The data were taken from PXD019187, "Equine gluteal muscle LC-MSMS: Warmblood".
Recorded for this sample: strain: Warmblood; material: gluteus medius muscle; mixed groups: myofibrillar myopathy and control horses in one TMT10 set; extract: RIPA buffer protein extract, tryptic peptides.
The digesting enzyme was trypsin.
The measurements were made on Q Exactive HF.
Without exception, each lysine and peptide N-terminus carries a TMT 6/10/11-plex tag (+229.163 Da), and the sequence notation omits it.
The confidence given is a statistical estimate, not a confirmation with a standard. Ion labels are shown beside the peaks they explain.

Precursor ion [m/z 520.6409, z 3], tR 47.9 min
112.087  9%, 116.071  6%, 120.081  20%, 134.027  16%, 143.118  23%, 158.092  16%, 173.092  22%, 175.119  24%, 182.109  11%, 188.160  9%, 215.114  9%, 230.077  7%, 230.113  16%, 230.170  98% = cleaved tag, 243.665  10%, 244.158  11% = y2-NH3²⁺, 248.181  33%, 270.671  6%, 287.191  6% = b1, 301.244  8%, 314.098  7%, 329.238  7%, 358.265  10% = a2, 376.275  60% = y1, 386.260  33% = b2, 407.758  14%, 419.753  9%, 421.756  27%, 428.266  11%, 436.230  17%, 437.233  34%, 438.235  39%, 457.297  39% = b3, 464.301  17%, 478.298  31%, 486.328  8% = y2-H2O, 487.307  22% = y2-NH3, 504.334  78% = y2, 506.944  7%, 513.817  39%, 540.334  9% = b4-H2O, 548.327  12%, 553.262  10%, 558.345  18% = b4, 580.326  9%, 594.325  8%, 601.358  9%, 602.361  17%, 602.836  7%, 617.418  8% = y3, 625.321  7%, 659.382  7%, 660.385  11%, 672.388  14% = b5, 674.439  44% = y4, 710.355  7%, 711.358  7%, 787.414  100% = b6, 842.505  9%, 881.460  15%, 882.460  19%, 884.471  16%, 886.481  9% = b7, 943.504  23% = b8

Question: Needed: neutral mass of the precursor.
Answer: 1558.901 Da, which is the difference m/z − 1.00728 multiplied by 3.

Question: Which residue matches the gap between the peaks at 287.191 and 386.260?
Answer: For a gap of 99.069, the match is valine (V), with residue mass 99.068.

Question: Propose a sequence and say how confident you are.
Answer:
#1 GVATNDVGIQK (secure)

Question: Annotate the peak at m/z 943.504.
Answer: mz=943.504; ion=b8; description=the first 8 residues (GVATNDVG), charge 1+